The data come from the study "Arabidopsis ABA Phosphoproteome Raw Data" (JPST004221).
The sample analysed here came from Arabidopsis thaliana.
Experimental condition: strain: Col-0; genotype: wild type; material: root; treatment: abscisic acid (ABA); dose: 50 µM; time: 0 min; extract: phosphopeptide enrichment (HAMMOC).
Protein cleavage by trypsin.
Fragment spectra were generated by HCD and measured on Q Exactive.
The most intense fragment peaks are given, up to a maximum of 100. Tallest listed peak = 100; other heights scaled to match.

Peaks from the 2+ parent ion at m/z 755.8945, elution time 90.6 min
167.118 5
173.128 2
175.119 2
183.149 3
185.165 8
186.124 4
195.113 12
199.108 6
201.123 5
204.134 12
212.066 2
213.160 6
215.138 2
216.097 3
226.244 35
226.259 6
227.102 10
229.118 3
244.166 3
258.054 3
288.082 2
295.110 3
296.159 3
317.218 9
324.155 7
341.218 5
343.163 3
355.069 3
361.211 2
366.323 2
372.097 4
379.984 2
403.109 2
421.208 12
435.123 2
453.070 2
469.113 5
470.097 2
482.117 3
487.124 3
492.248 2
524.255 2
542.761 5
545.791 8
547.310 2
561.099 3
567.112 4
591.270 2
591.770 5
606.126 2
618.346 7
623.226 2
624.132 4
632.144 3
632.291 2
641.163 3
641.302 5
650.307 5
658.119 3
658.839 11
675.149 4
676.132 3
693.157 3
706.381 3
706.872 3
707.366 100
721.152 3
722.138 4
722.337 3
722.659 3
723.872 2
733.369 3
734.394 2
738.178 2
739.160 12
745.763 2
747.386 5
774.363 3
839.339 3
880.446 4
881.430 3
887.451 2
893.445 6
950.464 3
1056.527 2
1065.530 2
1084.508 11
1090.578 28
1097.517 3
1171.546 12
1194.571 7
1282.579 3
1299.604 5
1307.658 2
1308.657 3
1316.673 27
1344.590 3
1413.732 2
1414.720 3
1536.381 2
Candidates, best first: {"PPPEPLFDATELGK": "99%"}
Mods: none
Formula: C70H107N15O22
Monoisotopic mass: 1509.7715 Da
Mass error: +1.9 ppm
Bonds covered: 10 of 13
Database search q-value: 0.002
Neutral mass: 1509.774 Da
Peptide ends: one end was not made by the enzyme
Fragment annotation:
- y2, 204.134
- y3, 317.218
- y5, 547.310
- y6, 618.346
- y7, 733.369
- y8, 880.446
- y10, 1090.578
- y10^2, 545.791
- y12, 1316.673
- y12^2, 658.839
- y13, 1413.732
- y13^2, 707.366
- b2, 195.113
- b4, 421.208
- b8, 893.445
- b10, 1065.530
- b11, 1194.571
- b12, 1307.658
- y2-H2O, 186.124
- a2, 167.118
- p-NH3^2, 747.386
- PE-CO internal, 199.108
- PE internal, 227.102
- PPE internal, 324.155
- b12 iso1, 1308.657